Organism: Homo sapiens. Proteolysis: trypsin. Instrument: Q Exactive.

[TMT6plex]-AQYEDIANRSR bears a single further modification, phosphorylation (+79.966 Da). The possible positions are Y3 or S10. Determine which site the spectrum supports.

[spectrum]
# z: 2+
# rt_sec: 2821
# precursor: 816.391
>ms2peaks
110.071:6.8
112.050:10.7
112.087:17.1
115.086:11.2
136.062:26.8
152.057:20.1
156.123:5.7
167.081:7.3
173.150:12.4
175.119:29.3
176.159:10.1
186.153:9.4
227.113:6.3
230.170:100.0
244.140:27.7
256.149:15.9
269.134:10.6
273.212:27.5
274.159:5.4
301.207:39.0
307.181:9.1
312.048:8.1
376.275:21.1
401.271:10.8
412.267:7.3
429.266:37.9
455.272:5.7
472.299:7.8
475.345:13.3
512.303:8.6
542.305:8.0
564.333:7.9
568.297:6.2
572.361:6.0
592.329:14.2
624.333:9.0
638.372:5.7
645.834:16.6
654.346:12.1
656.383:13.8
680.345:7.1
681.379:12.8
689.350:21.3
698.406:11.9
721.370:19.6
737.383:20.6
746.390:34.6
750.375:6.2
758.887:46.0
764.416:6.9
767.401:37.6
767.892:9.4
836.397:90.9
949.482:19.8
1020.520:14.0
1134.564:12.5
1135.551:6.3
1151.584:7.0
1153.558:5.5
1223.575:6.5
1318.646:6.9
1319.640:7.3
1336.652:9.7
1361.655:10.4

The position is S10, as in [TMT6plex]-AQYEDIANRS[Phospho]R. S10 accounts for b4+ at 721.370, b5+ at 836.397 and b6+ at 949.482, which Y3 cannot do.

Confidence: high, 99%
Assigned peaks: Imm-R-NH3 (112.087), y1+ (175.119), tag ion (230.170), y2-H3PO4+ (244.140), a1+ (273.212), b1+ (301.207), a2+ (401.271), b2+ (429.266), int. IANR (455.272), a3+ (564.333), b3+ (592.329), b9++ (645.834), b10-H3PO4++ (680.345), y6-H3PO4+ (698.406), b4+ (721.370), parent-H3PO4++ (767.401), b5+ (836.397), b6+ (949.482), b7+ (1020.520), b8+ (1134.564)